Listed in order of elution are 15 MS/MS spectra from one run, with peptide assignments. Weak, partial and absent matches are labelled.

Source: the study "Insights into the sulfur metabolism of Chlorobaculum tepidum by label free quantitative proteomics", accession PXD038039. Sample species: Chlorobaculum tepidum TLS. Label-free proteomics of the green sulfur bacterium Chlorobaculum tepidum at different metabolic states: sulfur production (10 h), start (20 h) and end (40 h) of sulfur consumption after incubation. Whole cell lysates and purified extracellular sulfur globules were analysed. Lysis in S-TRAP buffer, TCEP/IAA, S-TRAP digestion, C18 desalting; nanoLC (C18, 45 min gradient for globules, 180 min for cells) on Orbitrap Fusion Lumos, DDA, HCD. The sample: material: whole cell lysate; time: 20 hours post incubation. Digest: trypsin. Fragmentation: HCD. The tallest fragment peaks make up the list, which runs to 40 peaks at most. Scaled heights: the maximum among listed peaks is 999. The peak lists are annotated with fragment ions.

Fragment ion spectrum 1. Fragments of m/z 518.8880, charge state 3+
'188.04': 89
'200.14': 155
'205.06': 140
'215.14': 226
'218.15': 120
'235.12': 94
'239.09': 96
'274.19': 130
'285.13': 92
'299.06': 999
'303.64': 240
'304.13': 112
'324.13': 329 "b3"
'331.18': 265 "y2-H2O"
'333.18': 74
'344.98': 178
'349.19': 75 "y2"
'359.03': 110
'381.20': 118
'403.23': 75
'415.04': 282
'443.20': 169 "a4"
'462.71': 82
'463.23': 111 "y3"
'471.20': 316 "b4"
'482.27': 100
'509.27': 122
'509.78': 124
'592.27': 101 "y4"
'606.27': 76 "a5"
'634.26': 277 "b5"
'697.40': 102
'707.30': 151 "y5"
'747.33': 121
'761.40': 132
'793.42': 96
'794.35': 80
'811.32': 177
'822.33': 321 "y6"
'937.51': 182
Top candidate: ADHFYVDDENW[+15.9949]K - medium

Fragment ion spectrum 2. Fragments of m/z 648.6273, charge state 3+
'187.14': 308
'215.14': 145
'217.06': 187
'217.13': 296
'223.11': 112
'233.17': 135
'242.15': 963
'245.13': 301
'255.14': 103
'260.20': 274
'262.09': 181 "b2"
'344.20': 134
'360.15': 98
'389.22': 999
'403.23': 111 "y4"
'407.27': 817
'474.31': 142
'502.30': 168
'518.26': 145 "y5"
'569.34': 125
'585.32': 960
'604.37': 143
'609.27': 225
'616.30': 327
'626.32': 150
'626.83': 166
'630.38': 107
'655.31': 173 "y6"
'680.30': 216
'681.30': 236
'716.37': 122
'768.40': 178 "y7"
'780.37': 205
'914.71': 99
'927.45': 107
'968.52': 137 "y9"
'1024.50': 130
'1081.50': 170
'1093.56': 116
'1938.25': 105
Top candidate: M[+15.9949]NYSYN[+0.9840]GQTVLHDAGQK selected as M+1 - medium

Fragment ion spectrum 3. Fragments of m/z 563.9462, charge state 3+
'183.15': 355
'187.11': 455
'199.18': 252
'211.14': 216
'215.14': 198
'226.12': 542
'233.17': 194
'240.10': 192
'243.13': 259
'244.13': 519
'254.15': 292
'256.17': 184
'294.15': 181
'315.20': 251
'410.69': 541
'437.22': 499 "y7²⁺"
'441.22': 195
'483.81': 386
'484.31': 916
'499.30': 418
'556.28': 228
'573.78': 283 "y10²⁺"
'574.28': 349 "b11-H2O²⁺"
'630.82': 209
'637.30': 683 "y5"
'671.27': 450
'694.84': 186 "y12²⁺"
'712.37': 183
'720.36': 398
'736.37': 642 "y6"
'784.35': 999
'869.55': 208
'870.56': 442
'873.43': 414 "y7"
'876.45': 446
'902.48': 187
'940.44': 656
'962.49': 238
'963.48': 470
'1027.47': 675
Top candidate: EGLELAAMHVNYGQR selected as M+2 - fairly high
Modifications: none | Calculated monoisotopic mass: 1686.8148 Da | Protein's organism: Chlorobaculum tepidum | Residues whose order the peaks leave open: E1-L3, E4-L5, A6-M8, N11-R15

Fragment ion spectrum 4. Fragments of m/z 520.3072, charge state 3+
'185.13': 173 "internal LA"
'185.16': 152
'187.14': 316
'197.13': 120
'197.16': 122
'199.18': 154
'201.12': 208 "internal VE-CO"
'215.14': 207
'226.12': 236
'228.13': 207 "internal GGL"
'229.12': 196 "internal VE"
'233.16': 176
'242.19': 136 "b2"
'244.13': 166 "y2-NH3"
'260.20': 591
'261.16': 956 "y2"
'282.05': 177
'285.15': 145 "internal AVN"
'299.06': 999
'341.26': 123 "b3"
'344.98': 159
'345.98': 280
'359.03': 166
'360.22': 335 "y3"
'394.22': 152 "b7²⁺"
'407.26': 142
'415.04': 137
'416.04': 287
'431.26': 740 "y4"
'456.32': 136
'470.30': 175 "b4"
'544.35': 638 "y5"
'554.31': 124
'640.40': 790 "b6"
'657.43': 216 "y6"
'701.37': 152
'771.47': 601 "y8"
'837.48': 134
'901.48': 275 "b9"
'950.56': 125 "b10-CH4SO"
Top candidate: KIVELGM[+15.9949]GGLLAVNK selected as M+1 - high
Modifications: oxidation on M7 | Calculated monoisotopic mass: 1556.8960 Da | Protein's organism: Chlorobaculum tepidum | Residues whose order the peaks leave open: K1-I2, L5-G6, N14-K15

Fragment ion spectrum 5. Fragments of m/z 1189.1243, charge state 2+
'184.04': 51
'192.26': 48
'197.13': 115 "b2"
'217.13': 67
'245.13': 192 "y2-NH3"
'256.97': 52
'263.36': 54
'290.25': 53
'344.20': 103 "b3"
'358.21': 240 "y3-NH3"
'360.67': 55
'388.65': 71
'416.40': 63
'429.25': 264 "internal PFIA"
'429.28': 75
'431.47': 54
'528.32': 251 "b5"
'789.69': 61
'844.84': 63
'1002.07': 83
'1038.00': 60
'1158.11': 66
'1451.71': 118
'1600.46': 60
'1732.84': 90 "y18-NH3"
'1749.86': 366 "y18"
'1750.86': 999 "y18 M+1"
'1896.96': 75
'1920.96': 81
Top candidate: VPFIAVPTTSGTGTEATSNAVISR selected as M+1 - low

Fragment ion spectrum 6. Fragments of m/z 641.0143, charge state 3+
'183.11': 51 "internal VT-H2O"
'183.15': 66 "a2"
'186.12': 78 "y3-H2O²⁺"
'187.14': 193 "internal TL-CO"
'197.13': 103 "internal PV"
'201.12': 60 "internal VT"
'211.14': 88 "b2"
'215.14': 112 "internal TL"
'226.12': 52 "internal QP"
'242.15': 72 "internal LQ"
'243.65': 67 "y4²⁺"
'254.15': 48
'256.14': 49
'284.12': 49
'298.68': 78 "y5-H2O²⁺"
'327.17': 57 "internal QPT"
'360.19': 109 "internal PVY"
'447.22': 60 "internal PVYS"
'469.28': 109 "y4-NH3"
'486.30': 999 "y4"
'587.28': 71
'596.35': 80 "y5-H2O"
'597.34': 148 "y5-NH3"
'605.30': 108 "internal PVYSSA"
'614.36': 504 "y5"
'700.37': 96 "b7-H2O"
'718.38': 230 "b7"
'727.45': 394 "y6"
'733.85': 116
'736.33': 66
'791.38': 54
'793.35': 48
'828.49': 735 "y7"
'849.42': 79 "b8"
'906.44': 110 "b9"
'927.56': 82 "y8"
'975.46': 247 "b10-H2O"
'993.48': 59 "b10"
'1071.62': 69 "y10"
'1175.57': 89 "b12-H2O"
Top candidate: IPVYSSAMGSVTLQPTLR selected as M+1 - high
Modifications: none | Calculated monoisotopic mass: 1919.0186 Da | Protein's organism: Chlorobaculum tepidum | Residues whose order the peaks leave open: I1-P2, V3-A7, P15-R18

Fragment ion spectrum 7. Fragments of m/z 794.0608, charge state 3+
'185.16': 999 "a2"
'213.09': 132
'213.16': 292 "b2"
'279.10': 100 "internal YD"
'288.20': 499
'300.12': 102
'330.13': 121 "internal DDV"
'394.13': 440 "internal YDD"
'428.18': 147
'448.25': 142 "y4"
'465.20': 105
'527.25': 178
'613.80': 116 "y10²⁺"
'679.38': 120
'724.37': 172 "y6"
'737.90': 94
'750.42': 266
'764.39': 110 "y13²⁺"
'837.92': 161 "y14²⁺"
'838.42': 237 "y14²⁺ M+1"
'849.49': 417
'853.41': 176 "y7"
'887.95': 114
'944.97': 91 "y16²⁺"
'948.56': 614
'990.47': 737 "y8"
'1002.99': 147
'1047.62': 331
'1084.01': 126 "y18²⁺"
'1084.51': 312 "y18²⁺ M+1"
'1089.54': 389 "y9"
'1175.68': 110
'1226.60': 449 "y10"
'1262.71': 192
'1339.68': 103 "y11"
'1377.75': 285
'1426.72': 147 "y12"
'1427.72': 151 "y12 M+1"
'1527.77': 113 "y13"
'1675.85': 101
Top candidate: LVYDDVFTSIHVHEFESSVR selected as M+1 - high
Modifications: none | Calculated monoisotopic mass: 2378.1543 Da | Protein's organism: Chlorobaculum tepidum | Residues whose order the peaks leave open: L1-V2, Y3-D4, D5-V6, F15-E16, S17-R20

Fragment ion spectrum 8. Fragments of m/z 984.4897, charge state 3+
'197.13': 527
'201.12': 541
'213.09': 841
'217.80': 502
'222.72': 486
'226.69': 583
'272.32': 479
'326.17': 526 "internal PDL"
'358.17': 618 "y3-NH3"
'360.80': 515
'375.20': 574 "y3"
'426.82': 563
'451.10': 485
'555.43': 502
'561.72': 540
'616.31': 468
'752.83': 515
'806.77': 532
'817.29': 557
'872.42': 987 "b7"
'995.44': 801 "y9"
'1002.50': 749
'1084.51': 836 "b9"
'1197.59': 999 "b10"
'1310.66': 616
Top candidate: KVWQTDNPDLIIQEFKDDATAFNNK selected as M+1 - fairly high
Modifications: none | Calculated monoisotopic mass: 2949.4509 Da | Protein's organism: Chlorobaculum tepidum | Residues whose order the peaks leave open: K1-N7, P8-D9, I11-K16, D17-F22, N23-K25

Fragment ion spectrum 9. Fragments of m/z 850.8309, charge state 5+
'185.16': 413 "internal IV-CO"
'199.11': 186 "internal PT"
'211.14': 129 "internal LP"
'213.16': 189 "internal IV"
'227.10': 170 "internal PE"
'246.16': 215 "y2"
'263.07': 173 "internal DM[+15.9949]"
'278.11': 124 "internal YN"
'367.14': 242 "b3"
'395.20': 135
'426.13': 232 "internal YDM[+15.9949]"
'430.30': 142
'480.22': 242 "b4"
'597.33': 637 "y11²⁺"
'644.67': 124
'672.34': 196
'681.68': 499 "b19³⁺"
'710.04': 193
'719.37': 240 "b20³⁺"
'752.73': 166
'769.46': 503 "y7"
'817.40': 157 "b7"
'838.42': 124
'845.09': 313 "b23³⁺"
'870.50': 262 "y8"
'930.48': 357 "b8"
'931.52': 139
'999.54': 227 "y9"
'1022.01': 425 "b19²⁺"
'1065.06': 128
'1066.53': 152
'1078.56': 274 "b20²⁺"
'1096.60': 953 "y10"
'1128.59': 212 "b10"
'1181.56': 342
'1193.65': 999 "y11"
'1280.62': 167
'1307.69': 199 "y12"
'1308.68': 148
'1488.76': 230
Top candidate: NDHIHSILPTGHGLLHDGQIVYDM[+15.9949]VYNPPETPLLAEAR selected as M+1 - fairly high
Modifications: oxidation on M24 | Calculated monoisotopic mass: 4248.1062 Da | Protein's organism: Chlorobaculum tepidum | Residues whose order the peaks leave open: N1-H3, H5-I7, P9-T10, G11-Q19, V21-D23, M24-Y26, P32-E36, A37-R38

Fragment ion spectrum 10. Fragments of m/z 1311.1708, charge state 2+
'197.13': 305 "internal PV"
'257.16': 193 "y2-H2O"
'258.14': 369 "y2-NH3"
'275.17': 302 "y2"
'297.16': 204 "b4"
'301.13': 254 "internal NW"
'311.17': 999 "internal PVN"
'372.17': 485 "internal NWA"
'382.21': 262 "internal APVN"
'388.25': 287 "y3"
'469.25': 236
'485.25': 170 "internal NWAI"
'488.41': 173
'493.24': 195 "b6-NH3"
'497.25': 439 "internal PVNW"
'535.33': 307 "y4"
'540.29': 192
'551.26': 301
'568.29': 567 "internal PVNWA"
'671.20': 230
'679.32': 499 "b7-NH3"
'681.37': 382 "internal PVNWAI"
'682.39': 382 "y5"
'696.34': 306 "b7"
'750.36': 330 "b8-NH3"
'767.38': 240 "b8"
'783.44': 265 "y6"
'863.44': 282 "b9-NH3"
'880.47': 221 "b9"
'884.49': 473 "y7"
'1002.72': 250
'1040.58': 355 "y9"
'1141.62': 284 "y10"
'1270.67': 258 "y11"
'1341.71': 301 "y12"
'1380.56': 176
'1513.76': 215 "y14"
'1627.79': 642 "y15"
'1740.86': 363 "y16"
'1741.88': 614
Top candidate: GAAPVNWAIINGDAETGVTTFFLQK selected as M+1 - high
Modifications: none | Calculated monoisotopic mass: 2619.3333 Da | Protein's organism: Chlorobaculum tepidum | Residues whose order the peaks leave open: G1-P4, V5-W7, G12-D13, G17-V18, Q24-K25

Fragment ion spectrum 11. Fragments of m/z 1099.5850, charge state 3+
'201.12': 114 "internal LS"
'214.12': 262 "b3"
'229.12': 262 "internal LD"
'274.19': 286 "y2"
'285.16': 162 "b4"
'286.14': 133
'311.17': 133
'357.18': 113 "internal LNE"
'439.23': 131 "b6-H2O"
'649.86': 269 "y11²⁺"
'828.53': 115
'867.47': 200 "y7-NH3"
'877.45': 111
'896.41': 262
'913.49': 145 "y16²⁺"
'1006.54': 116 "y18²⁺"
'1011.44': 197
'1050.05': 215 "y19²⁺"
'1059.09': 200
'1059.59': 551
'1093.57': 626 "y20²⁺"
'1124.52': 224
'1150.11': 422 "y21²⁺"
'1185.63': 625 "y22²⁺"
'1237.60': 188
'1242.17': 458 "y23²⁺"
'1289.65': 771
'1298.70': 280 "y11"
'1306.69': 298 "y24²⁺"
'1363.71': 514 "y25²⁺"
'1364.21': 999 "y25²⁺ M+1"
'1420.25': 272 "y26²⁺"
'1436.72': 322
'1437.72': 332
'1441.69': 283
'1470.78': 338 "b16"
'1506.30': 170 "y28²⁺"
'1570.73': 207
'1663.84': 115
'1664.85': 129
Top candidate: GGVAATLNELALSSSVGIELDEATIPVREEVR selected as M+1 - fairly high
Modifications: none | Calculated monoisotopic mass: 3294.7307 Da | Protein's organism: Chlorobaculum tepidum | Residues whose order the peaks leave open: G1-V3, A5-T6, S15-V16, G17-D21, E22-E30, V31-R32

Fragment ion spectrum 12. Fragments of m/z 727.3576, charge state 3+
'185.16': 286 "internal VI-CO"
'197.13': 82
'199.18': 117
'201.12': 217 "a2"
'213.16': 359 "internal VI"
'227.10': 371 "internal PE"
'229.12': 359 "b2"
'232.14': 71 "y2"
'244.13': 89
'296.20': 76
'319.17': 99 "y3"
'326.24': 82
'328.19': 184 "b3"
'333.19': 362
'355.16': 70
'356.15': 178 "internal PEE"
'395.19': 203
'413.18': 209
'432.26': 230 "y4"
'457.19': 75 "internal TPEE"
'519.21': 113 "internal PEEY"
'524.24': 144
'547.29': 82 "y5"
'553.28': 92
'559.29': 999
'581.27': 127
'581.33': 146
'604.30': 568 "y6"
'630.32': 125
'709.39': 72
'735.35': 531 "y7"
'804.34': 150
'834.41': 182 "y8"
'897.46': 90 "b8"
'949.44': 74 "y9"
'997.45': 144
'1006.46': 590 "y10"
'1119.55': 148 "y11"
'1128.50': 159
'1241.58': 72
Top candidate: VEVITPEEYLGDVMGDLSGR selected as M+1 - high
Modifications: none | Calculated monoisotopic mass: 2178.0515 Da | Protein's organism: Chlorobaculum tepidum | Residues whose order the peaks leave open: V1-E2, I4-E8, G19-R20

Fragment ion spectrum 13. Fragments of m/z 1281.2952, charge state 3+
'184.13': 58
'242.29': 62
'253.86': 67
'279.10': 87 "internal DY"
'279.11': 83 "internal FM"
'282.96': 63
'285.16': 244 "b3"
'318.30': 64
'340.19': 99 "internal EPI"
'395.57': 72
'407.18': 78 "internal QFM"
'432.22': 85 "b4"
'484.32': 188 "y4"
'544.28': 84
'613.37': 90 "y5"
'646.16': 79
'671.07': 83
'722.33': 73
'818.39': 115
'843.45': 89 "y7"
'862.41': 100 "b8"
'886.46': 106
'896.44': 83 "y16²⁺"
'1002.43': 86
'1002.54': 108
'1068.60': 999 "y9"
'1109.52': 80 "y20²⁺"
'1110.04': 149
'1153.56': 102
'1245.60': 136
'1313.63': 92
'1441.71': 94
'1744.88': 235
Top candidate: GVQFMLDAVIDYLASPVDDGEVEGHDPKTEEPIVR selected as M+1 - fairly high
Modifications: none | Calculated monoisotopic mass: 3839.8564 Da | Protein's organism: Chlorobaculum tepidum | Residues whose order the peaks leave open: G1-Q3, M5-A8, V9-S15, P16-D19, G20-D26, P27-K28, T29-E30, P32-R35

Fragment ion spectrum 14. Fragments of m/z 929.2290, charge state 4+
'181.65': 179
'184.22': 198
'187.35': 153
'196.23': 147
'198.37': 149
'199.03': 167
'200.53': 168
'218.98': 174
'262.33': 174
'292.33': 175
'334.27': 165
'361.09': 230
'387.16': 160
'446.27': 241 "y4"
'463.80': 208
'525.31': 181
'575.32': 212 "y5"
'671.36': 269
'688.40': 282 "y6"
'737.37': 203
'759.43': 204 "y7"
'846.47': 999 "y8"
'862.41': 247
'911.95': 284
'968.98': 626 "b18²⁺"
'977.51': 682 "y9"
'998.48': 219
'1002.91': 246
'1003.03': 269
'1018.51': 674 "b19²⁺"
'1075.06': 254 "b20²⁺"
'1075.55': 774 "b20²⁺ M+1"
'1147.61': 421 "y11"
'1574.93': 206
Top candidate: VNPEKQDVSVALAGHEFDVLIDSTGIMSAIETGLR selected as M+2 - fairly high
Modifications: none | Calculated monoisotopic mass: 3710.8825 Da | Protein's organism: Chlorobaculum tepidum | Residues whose order the peaks leave open: V1-D18, I21-T24, G25-I26, T32-R35

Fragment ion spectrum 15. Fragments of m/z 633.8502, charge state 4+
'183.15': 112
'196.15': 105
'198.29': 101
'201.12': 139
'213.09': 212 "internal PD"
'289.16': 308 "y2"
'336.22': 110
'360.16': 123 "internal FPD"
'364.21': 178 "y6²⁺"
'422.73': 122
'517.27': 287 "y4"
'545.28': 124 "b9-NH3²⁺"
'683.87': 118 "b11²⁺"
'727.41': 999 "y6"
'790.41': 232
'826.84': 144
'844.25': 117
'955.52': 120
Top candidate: QNVLHYLHTIFPDILPILDNR selected as M+1 - low